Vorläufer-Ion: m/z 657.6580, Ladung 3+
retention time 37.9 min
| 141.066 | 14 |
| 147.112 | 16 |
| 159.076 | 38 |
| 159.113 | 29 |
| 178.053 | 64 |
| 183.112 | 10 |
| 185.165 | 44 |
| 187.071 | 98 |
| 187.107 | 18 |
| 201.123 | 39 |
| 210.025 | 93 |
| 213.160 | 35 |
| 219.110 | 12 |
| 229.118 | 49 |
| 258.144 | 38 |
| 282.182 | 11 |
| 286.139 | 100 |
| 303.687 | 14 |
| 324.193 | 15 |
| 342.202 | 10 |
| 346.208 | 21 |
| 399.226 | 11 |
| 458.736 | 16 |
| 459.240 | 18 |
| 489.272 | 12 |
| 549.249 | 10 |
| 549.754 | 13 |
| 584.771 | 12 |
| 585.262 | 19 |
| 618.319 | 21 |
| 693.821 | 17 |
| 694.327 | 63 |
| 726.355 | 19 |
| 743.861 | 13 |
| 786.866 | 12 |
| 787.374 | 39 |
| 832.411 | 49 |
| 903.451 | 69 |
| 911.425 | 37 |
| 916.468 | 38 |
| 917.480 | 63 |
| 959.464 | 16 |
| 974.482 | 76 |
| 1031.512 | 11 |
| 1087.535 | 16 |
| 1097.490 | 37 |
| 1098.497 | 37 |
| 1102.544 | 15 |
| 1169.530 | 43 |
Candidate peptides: {"GEVLSVAFAGEGQHQDAGAK": "very high"}
Elemental formula: C84H131N25O30
Calculated mass: 1969.9494 Da
Error: +1.4 ppm
Explained intensity: 35%
Cleavages seen: 10 of 19
From protein: Fe-S cluster assembly protein SufB (RAM_14380, A0A9R0U827)
Measured neutral mass: 1969.952 Da
Fragment annotation: y1 = 147.112; a2 = 159.076; b2 = 187.071; y2-NH3 = 201.123; a3 = 258.144; b3 = 286.139; y4 = 346.208; b4 = 399.226; y11 2+ = 549.249; y11 2+ iso1 = 549.754; y12 2+ = 584.771; y14 2+ = 693.821; y7 = 726.355; y16 2+ = 786.866; y9 = 911.425; y11 = 1097.490; y11 iso1 = 1098.497
Probable co-eluting peptide: EVLAADVEGGSLR [z=2] - b2 = 229.118; b3 = 342.202; y6 = 618.319; y8 = 832.411; y9 = 903.451; y10 = 974.482

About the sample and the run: Derived from Amycolatopsis mediterranei S699. The sample: material: cells. The protease here was trypsin. For these measurements the instrument was Q Exactive.